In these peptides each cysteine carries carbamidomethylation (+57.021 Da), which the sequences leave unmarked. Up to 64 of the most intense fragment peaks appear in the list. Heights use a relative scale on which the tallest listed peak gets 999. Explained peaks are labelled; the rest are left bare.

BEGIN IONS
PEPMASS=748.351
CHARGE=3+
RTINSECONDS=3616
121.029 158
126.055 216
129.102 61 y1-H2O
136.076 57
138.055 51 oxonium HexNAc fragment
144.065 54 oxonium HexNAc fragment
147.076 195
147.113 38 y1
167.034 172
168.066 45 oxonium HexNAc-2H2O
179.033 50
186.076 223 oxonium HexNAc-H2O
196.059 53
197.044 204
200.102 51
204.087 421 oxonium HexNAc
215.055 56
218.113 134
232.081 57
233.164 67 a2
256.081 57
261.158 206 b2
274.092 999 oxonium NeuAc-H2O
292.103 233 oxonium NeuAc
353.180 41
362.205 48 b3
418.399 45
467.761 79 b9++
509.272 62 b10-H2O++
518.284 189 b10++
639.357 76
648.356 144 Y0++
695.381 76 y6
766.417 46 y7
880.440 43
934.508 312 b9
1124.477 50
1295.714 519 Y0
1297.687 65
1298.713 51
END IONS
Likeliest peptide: IFTPAAPVHTNK and O-linked sugar of composition HexNAc1Hex1NeuAc2 (+947.323 Da), position not fixed by the fragments
ID confidence: 90%
Neutral mass: 2242.031 Da

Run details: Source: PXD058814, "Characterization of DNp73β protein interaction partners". Sample origin: Homo sapiens. Sample details: strain: Saos-2; material: cells; extract: co-immunoprecipitate. The enzyme used for digestion was trypsin. Tandem mass spectra were obtained on Q Exactive HF by means of HCD fragmentation.